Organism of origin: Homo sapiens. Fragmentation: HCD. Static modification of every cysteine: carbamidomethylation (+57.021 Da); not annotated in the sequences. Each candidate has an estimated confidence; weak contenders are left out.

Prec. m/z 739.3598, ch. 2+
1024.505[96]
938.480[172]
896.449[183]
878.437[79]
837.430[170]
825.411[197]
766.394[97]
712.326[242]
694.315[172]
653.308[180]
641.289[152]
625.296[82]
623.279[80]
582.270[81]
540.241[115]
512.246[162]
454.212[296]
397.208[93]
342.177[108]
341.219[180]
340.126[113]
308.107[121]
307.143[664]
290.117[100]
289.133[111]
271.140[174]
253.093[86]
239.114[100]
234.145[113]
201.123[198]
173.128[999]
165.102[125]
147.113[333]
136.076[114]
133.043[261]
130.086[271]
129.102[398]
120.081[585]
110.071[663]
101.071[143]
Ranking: {"SISDHTALAQFCK": "99%"}
Precursor error: +1.3 ppm
Backbone bonds with an ion: 9 of 12
Protein match: Trifunctional purine biosynthetic protein adenosine-3 (GART, P22102)
Species: Homo sapiens
Assigned peaks: y1 = 147.113, y2 = 307.143, y3 = 454.212, y4 = 582.270, y5 = 653.308, y6 = 766.394, y7 = 837.430, y8 = 938.480, b2 = 201.123, b5 = 540.241, b6 = 641.289, b7 = 712.326, b8 = 825.411, b9 = 896.449, b10 = 1024.505, y1-H2O = 129.102, y1-NH3 = 130.086, y2-H2O = 289.133, y2-NH3 = 290.117, b6-H2O = 623.279, b7-H2O = 694.315, b9-H2O = 878.437, a2 = 173.128, a5 = 512.246, internal HT = 239.114, internal DH = 253.093, internal FC = 308.107, internal SDH = 340.126, imm Q = 101.071, imm H = 110.071, imm F = 120.081, imm C(cam) = 133.043